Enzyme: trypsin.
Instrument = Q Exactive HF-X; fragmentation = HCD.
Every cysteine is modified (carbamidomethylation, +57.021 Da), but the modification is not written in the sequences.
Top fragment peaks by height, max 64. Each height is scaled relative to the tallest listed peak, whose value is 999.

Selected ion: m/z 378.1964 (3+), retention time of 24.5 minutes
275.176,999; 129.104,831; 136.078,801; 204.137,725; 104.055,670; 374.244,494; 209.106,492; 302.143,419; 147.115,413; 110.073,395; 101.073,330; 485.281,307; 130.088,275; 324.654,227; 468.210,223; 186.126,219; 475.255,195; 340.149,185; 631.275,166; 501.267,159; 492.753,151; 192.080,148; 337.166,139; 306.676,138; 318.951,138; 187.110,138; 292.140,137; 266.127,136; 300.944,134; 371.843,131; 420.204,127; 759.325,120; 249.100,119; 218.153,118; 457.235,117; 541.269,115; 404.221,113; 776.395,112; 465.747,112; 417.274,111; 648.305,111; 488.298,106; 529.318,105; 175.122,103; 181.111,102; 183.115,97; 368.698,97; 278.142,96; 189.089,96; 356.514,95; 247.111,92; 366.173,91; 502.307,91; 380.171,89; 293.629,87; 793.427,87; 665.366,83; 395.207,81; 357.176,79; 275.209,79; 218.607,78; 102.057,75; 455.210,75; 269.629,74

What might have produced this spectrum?
MAHQYQVAGK, 99%

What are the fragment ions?
| m/z | ion |
|---|---|
| 275.176 | y3 |
| 129.104 | y1-H2O |
| 136.078 | imm. Y |
| 204.137 | y2 |
| 104.055 | imm. M |
| 374.244 | y4 |
| 209.106 | int(AH) |
| 147.115 | y1 |
| 110.073 | imm. H |
| 101.073 | imm. Q |
| 485.281 | y5-NH3 |
| 130.088 | y1-NH3 |
| 468.210 | b4 |
| 186.126 | y2-H2O |
| 340.149 | b3 |
| 631.275 | b5 |
| 501.267 | y9²⁺ |
| 492.753 | y9-NH3²⁺ |
| 337.166 | int(AHQ) |
| 187.110 | y2-NH3 |
| 266.127 | int(HQ) |
| 759.325 | b6 |
| 457.235 | y8-NH3²⁺ |
| 776.395 | y7-NH3 |
| 465.747 | y8²⁺ |
| 181.111 | int(AH-CO) |
| 502.307 | y5 |
| 380.171 | b6²⁺ |
| 793.427 | y7 |
| 665.366 | y6 |